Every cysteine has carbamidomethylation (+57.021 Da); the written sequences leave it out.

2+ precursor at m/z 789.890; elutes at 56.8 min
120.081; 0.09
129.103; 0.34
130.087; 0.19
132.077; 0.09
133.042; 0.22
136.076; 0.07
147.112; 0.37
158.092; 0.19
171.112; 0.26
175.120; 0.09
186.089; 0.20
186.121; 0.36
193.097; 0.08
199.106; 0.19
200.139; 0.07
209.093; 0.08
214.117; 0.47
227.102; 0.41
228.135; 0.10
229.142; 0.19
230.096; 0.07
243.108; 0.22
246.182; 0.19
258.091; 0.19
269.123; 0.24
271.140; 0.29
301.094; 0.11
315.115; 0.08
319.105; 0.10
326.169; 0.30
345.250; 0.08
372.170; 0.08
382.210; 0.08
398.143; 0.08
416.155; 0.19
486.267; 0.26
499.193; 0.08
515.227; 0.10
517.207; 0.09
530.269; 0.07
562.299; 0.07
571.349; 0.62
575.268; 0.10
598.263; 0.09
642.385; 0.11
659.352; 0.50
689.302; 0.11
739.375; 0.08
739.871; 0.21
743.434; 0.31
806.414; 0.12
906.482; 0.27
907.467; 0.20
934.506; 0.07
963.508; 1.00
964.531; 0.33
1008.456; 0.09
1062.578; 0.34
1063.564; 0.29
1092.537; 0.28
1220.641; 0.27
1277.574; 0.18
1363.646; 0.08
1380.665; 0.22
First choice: TPCGTVGYTAPEVVK (confidence 99%)
Modified residues: only the fixed ones
Molecular formula: C69H111N17O23S
Backbone bonds with an ion: 13 of 14
Protein: Serine/threonine-protein kinase RCK2 (RCK2, P38623)
Location: 379-393
Species: Saccharomyces cerevisiae
Marked peaks:
y1+ +K: 147.112
y2+ +V: 246.182
y3+ +V: 345.250
y5+ +PE: 571.349
y6+ +A: 642.385
y7+ +T: 743.434
y8+ +Y: 906.482
y9+ +G: 963.508
y10+ +V: 1062.578
y12+ +GT: 1220.641
y13+ +C: 1380.665
y14++ +P: 739.375
b2+ +TP: 199.106
b4+ +CG: 416.155
b5+ +T: 517.207
b10+: 1008.456
y1-H2O+: 129.103
y1-NH3+: 130.087
y13-NH3+: 1363.646
b4-H2O+: 398.143
b5-H2O+: 499.193
b6-H2O+: 598.263
a2+: 171.112
internal-PE-H2O: 209.093
internal-PE: 227.102
internal-PC-CO: 230.096
internal-PC: 258.091
internal-CGT-H2O: 301.094
internal-CGT: 319.105
internal-PEV: 326.169
internal-PCGTV: 515.227
immonium C(cam): 133.042
immonium Y: 136.076

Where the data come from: The sample material stems from Saccharomyces cerevisiae. Experimental condition: strain: S288c (ATCC 204508); material: tryptic digest of whole cells with spiked-in protein digests; spike-in mixture: sample 1. Proteins were digested with trypsin. MS2 spectra: HCD, acquired on Q Exactive.